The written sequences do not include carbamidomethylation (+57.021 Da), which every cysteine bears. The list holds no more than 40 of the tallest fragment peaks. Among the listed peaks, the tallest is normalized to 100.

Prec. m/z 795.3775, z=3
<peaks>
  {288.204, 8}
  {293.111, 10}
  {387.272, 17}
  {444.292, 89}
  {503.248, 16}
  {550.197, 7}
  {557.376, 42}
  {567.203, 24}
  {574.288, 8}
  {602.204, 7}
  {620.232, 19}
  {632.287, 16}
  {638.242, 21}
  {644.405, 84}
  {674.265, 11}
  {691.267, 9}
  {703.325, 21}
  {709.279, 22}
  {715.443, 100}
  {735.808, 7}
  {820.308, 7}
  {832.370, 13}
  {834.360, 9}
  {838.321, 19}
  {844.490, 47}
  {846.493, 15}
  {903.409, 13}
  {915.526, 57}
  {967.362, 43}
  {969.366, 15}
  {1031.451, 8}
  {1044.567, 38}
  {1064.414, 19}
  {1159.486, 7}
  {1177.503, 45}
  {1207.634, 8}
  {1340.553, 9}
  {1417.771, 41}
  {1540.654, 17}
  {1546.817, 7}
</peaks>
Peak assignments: 288.20: y2+ | 387.27: y3+ | 444.29: y4+ | 557.38: y5+ | 644.41: y6+ | 715.44: y7+ | 844.49: y8+ | 915.53: y9+ | 1044.57: y10+ | 1207.63: y11+ | 1417.77: y13+ | 1546.82: y14+ | 567.20: b6+ | 638.24: b7+ | 709.28: b8+ | 838.32: b9+ | 967.36: b10+ | 1064.41: b11+ | 1177.50: b12+ | 1340.55: b13+ | 1540.65: b15+ | 620.23: b7-H2O+ | 691.27: b8-H2O+ | 820.31: b9-H2O+ | 1159.49: b12-H2O+ | 293.11: internal-YE | 503.25: internal-EPLY | 574.29: internal-PLYEA | 703.33: internal-PLYEAE
Sequence: SSDGGYAAEEPLYEAEASLGVLR
ID confidence: 99%
Calculated mass: 2383.1179 Da | Mass error: -3.1 ppm | Explained intensity: 88% | Cleavages seen: 16 of 22 | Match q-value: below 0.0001 | Source protein: NAD-specific glutamate dehydrogenase GdhZ (gdhZ, A0A0H3C571) | Residues: 221-243 | Neutral mass: 2383.111 Da | Order not fixed by the main ion series: S1-Y6, L22-R23

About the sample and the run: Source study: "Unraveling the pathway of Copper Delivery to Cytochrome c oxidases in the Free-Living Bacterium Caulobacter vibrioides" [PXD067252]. Organism of origin: Caulobacter vibrioides NA1000. Experimental condition: strain: NA1000; material: whole cells. Protease: trypsin. Acquisition was done on timsTOF Pro.